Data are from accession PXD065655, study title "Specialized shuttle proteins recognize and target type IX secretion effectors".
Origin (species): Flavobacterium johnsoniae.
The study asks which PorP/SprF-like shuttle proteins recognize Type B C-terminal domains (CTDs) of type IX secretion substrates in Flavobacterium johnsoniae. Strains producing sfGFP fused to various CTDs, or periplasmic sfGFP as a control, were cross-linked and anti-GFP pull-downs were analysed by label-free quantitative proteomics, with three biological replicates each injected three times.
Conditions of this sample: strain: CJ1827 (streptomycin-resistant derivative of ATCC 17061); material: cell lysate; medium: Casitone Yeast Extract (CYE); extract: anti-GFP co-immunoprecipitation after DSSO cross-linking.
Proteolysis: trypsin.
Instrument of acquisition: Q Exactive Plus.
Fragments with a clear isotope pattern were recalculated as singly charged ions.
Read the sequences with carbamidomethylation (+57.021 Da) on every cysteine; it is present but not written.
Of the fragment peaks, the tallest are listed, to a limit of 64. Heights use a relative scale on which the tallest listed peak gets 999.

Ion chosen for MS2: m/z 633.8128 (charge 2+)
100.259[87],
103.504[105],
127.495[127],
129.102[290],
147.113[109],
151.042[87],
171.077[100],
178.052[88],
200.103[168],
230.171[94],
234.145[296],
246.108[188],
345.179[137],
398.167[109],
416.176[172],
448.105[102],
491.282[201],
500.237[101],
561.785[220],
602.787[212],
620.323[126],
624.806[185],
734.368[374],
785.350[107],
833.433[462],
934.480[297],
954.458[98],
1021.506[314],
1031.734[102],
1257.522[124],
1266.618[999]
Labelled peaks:
129.10 y1-H2O
147.11 y1
234.15 y2
246.11 b3
345.18 y3-H2O
416.18 b5-H2O
491.28 y4
561.79 y10^2
620.32 y5
624.81 prec-H2O^2
734.37 y6
833.43 y7
934.48 y8
1021.51 y9
1266.62 prec
Hits:
1. SGTSTVNEKESK (0.99)
Modified residues: none | Formula: C50H87N15O23 | Intensity explained: 71% | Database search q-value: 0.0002 | From protein: Peptidase family M28 (SAMN05444388_103440, A0A1M5LFZ9) | Measured neutral mass: 1265.611 Da | Order taken from the database: S1-G2, K9-E10